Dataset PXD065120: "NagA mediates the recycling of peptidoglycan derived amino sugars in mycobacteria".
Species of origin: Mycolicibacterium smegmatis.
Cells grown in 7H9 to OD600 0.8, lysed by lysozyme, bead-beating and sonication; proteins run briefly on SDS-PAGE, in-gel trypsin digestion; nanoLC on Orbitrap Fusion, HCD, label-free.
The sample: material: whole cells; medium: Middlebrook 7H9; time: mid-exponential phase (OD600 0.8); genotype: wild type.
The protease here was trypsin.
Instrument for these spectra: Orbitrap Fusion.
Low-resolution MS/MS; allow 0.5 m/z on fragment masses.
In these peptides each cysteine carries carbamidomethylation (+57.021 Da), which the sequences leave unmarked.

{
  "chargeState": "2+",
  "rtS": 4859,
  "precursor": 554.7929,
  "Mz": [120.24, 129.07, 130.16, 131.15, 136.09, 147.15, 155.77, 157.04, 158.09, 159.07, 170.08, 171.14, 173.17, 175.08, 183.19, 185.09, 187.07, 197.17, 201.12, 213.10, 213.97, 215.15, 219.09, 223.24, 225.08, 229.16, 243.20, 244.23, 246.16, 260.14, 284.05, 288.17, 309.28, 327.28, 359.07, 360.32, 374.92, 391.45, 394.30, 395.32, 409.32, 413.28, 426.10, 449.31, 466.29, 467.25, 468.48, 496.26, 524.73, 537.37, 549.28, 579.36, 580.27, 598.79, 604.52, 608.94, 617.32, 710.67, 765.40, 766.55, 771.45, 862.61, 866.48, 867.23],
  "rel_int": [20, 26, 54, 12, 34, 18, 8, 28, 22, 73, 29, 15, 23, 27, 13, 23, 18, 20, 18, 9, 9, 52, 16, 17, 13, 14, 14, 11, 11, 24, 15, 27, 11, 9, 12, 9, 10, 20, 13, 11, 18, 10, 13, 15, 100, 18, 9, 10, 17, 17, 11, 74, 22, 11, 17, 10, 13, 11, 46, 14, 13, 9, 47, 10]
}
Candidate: ELTWIGSFR (0.99)
Formula: C52H77N13O14
Calculated monoisotopic mass: 1107.5713 Da
Intensity explained: 40%
Cleavages seen: 6 of 8
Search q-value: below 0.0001
Residues whose order the peaks leave open: E1-L2, S7-F8
What each peak is: 466.29 y4; 579.36 y5; 159.07 imm W; 215.15 a2; 866.48 y7; 765.40 y6; 175.08 y1; 580.27 y5+i; 120.24 imm F; 409.32 y3; 467.25 y4+i; 243.20 b2; 766.55 y6+i; 225.08 b2-H2O